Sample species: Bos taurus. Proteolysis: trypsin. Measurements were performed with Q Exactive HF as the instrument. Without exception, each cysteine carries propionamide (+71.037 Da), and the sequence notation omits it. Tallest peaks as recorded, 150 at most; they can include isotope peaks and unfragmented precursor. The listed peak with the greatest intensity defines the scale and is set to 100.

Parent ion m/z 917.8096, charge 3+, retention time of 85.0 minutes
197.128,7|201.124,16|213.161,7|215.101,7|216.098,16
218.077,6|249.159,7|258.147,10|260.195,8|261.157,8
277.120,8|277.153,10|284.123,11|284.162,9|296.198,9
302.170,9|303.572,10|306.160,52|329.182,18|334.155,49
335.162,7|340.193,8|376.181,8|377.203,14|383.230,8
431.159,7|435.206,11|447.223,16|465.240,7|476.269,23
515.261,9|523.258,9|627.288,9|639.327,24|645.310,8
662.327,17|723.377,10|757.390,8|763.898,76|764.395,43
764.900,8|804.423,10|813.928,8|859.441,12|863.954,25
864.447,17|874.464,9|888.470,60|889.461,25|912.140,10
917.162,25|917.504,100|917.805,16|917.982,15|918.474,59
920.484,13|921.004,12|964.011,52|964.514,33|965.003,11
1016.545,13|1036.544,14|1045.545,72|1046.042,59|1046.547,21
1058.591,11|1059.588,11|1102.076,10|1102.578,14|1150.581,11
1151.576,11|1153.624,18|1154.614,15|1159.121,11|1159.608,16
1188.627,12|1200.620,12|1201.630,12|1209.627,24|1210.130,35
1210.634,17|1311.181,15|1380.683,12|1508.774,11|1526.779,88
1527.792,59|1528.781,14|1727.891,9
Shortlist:
#1 FWTNLYSLTVPFEHKPSIDVTEK (prob. 0.99)
Molecular formula: C130H191N29O37 | Share of listed intensity explained: 66% | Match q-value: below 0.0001 | Protein: Angiotensin-converting enzyme 2 (ACE2, Q58DD0) | Location: 273-295 | Species: Bos taurus | Precursor neutral mass: 2750.407 Da
What each peak is:
y13: 1526.78
y13^2+: 763.90
y18^2+: 1045.55
y8: 888.47
y13 isotope: 1527.79
y18^2+ isotope: 1046.04
a2: 306.16
y17^2+: 964.01
b2: 334.16
y13^2+ isotope: 764.40
y21^2+ isotope: 1210.13
y17^2+ isotope: 964.51
y15^2+: 863.95
y21^2+: 1209.63
int(PFEHK): 639.33
y4: 476.27
y18^2+ 2nd isotope: 1046.55
int(TNL): 329.18
y10: 1153.62
y21^2+ 2nd isotope: 1210.63
b5: 662.33
int(TN): 216.10
int(SL): 201.12
prec^3+: 917.81
y18-H2O^2+: 1036.54
y19^2+ isotope: 1102.58
y3: 377.20
y9: 1016.55
y16^2+: 920.48
y21-H2O^2+: 1200.62
y13-H2O: 1508.77
y20-NH3^2+: 1150.58
b3: 435.21
y20^2+: 1159.12
y14-H2O^2+: 804.42
y19^2+: 1102.08
y2-H2O: 258.15
int(LY): 277.15
prec-NH3^3+: 912.14
int(WTNL): 515.26
int(SLT): 302.17
int(SLT-H2O): 284.16
y13^2+ 2nd isotope: 764.90
int(FE): 277.12
b5-NH3: 645.31
int(LY-CO): 249.16
int(DV): 215.10
int(VP): 197.13